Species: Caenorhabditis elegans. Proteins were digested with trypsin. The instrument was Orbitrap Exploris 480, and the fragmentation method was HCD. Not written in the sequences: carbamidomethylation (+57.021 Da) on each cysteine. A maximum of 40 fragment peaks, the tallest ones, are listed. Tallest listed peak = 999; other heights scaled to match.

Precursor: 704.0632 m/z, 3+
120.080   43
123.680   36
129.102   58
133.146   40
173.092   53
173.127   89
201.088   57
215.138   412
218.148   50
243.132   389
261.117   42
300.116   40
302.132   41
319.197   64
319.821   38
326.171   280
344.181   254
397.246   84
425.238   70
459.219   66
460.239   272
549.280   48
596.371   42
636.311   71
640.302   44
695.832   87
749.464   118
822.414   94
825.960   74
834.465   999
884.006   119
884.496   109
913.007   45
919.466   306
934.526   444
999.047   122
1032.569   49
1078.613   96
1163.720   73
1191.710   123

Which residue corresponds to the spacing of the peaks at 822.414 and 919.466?
Difference 97.052, in line with proline (P) (residue mass 97.053).

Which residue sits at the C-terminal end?
K, lysine.

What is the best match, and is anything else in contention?
* LETVPLRPTALPSVSTETAK [0.99]

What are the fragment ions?
129.102 (y(1)-H2O), 173.092 (TA internal), 215.138 (a(2)), 218.148 (y(2)), 243.132 (b(2)), 302.132 (ETA internal), 319.197 (y(3)), 326.171 (b(3)-H2O), 344.181 (b(3)), 425.238 (b(4)-H2O), 460.239 (y(9)++), 549.280 (y(5)), 636.311 (y(6)), 822.414 (y(8)), 825.960 (y(16)-NH3++), 834.465 (y(16)++), 884.006 (y(17)++), 919.466 (y(9)), 934.526 (y(18)++), 999.047 (y(19)++), 1032.569 (y(10)), 1078.613 (b(10)), 1191.710 (b(11))

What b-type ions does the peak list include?
b2, b3, b10 and b11.